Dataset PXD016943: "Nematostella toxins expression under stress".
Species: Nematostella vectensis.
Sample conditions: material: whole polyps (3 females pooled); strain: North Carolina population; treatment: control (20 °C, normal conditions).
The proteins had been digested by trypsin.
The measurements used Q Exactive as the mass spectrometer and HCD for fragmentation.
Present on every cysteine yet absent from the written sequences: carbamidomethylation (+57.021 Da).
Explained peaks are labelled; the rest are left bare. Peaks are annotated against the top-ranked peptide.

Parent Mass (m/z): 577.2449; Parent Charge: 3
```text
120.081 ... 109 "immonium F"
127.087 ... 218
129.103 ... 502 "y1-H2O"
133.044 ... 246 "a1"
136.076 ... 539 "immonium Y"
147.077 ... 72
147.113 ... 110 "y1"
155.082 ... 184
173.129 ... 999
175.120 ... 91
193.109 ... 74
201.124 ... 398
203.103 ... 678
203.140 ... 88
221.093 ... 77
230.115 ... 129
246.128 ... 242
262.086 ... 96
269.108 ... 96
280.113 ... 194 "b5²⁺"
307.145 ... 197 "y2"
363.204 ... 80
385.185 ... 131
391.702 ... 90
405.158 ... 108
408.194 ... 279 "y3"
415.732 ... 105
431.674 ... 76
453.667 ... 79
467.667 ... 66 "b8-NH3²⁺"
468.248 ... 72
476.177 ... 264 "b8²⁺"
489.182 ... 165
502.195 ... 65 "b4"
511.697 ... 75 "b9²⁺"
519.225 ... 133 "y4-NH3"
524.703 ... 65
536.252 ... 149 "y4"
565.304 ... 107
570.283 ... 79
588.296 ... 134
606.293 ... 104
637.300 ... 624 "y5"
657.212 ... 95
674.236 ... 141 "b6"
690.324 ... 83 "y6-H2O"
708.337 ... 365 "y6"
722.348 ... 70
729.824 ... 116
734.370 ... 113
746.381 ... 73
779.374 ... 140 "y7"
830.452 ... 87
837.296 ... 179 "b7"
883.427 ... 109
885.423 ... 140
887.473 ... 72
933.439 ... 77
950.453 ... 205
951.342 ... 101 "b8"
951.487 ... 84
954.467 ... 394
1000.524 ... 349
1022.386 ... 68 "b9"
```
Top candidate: CFGHGDYNAATQTCK
Assignment confidence: 99%
PTMs: only the fixed ones
Formula: C71H104N22O25S2
Mass error: +8.3 ppm
Protein match: EGF-like domain-containing protein (NEMVEDRAFT_v1g240820, A7RUQ1)
Position in protein: 60-74
Taxon: Nematostella vectensis